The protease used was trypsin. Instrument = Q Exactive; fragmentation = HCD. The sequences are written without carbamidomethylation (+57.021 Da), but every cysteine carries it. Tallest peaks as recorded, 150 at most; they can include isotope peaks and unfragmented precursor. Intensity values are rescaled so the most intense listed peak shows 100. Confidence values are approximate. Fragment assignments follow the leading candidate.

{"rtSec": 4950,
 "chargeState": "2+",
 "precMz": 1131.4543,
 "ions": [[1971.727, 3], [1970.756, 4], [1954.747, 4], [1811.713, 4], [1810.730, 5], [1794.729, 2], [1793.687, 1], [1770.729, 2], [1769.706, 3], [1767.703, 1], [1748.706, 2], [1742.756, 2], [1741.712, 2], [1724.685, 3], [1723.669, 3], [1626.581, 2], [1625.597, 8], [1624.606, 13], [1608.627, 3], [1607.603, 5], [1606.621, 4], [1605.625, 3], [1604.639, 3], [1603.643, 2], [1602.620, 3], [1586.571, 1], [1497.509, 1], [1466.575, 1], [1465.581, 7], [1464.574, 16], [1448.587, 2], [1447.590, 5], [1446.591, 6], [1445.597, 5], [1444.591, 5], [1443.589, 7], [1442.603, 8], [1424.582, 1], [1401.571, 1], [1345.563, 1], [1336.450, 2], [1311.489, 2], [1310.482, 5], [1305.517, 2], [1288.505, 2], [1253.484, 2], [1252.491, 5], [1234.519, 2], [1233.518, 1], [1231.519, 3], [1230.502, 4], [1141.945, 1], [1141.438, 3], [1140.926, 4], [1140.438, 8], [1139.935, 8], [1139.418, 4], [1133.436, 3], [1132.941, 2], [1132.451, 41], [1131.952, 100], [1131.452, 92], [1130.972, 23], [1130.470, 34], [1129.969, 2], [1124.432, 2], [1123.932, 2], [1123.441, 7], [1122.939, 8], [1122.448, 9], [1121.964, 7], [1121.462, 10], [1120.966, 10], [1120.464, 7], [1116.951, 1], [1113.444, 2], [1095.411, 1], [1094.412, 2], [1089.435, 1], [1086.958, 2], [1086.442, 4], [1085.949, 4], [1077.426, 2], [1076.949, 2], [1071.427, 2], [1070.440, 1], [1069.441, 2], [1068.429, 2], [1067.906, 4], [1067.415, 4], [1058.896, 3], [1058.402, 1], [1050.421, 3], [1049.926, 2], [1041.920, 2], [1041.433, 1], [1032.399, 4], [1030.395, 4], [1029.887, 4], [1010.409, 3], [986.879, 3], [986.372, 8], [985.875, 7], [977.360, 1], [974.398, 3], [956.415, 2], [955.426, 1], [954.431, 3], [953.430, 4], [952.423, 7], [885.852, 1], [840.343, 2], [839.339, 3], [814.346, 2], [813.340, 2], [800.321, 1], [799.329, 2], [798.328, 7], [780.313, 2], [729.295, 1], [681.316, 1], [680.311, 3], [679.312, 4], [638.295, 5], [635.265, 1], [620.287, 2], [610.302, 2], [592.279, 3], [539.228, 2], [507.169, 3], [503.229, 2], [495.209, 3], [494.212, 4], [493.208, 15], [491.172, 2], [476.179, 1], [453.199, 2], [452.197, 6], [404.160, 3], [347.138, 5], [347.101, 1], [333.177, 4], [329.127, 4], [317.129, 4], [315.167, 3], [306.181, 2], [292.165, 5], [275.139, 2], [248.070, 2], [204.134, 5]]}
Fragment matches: 204.134 -> y2 +GK; 333.177 -> y3 +E; 493.208 -> y4 +C; 592.279 -> y5 +V; 679.312 -> y6 +S; 839.339 -> y7 +C; 952.423 -> y8 +L; 1089.435 -> y9 +D(na); 1252.491 -> y10 +Y; 1464.574 -> y12 +PD; 1624.606 -> y13 +C; 1723.669 -> y14 +V; 1970.756 -> y16 +CS; 985.875 -> y16^2; 1049.926 -> y17^2 +K; 292.165 -> b2 +YK; 452.197 -> b3 +C; 539.228 -> b4 +S; 638.295 -> b5 +V; 798.328 -> b6 +C; 1010.409 -> b8 +PD; 1310.482 -> b10 +YD(na); 1769.706 -> b14; 1029.887 -> b16^2 +CE; 1058.402 -> b17^2 +G; 315.167 -> y3-H2O; 476.179 -> y4-NH3; 1071.427 -> y9-H2O; 1793.687 -> y15-NH3; 977.360 -> y16-NH3^2; 275.139 -> b2-NH3; 620.287 -> b5-H2O; 780.313 -> b6-H2O; 610.302 -> a5; 1741.712 -> a14; 1122.448 -> prec-H2O^2; 1131.452 -> prec^2; 248.070 -> internal-CS; 329.127 -> internal-CSV-H2O; 347.101 -> internal-CEG; 347.138 -> internal-CSV; 507.169 -> internal-CSVC; 453.199 -> b3+i; 494.212 -> y4+i; 680.311 -> y6+i; 681.316 -> y6+2i; 799.329 -> b6+i; 840.343 -> y7+i; 953.430 -> y8+i; 954.431 -> y8+2i; 955.426 -> y8+3i; 986.372 -> y16^2+i; 986.879 -> y16^2+2i; 1030.395 -> b16^2+i; 1050.421 -> y17^2+i; 1058.896 -> b17^2+i; 1131.952 -> prec^2+i; 1132.451 -> prec^2+2i; 1253.484 -> y10+i; 1311.489 -> b10+i; 1465.581 -> y12+i; 1466.575 -> y12+2i; 1625.597 -> y13+i; 1724.685 -> y14+i
Likeliest peptide: YKCSVCPDYDLCSVCEGK and a sodium ion in place of a proton (+21.982 Da), position not fixed by the fragments
ID confidence: very likely
Other possibilities: none close